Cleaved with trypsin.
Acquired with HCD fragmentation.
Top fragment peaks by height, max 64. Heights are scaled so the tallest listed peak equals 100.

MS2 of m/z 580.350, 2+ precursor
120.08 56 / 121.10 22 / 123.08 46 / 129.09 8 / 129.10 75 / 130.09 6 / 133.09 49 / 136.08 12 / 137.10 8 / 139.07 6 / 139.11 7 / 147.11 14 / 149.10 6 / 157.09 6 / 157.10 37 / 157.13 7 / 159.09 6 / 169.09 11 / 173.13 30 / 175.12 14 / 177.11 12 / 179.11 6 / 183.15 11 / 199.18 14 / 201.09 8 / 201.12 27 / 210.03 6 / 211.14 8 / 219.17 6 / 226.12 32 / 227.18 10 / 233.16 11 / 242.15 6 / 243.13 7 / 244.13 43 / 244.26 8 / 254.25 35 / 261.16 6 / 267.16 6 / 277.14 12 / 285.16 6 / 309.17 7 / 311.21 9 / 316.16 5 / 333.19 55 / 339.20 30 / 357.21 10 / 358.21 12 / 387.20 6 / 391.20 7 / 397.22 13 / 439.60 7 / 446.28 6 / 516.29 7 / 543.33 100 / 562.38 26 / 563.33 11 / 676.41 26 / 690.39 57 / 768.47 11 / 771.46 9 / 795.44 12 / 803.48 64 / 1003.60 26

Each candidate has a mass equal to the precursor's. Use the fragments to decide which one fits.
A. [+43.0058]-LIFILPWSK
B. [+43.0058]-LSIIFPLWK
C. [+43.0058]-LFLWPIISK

Final answer: B, [+43.0058]-LSIIFPLWK. The counts of b and y ions that match are 3 for A, 9 for B and 3 for C.

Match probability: 0.90
Peak assignments: imm(F) 120.08, a1 129.10, y1-17 130.09, y1 147.11, b1 157.10, imm(W) 159.09, internal-SI-28 173.13, internal-PL-28 183.15, internal-II-28 199.18, internal-SI 201.12, internal-PL 211.14, b2-18 226.12, internal-II 227.18, internal-IF-28 233.16, b2 244.13, internal-IF 261.16, y2-17 316.16, y2 333.19, b3-18 339.20, b3 357.21, internal-IFP 358.21, internal-PLW 397.22, y4 543.33, y5 690.39, y6 803.48, y8 1003.60